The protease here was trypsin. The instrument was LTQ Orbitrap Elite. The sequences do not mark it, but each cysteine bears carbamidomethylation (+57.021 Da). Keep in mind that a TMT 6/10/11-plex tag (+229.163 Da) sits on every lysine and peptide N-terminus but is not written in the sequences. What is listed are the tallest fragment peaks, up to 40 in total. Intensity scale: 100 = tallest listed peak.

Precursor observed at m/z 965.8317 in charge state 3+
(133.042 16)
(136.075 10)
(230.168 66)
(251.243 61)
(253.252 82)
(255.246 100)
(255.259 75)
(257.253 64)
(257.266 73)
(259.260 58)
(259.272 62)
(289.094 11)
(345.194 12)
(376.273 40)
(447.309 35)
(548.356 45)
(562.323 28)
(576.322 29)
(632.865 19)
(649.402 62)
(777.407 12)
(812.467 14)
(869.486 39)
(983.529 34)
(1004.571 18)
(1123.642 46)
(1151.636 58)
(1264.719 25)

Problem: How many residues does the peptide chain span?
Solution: Length: 20 residues.

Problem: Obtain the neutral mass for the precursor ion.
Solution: (m/z − 1.00728) × 3 = 2894.473 Da.

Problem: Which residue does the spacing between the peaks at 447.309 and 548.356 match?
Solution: Gap: 101.047 | Match: threonine (T) | Residue mass: 101.048

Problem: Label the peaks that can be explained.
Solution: 230.168 (tag ion), 649.402 (y4), 1151.636 (b7), 1123.642 (a7), 548.356 (y3), 376.273 (y1), 869.486 (y6), 447.309 (y2), 983.529 (y7), 576.322 (b7 2+), 1264.719 (b8), 632.865 (b8 2+), 1004.571 (b6), 133.042 (immonium C(cam)), 812.467 (y5), 345.194 (b1), 136.075 (immonium Y)

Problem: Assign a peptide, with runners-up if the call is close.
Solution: DKGTSGFLCQSCLNGYTTAK
Reliability: 99%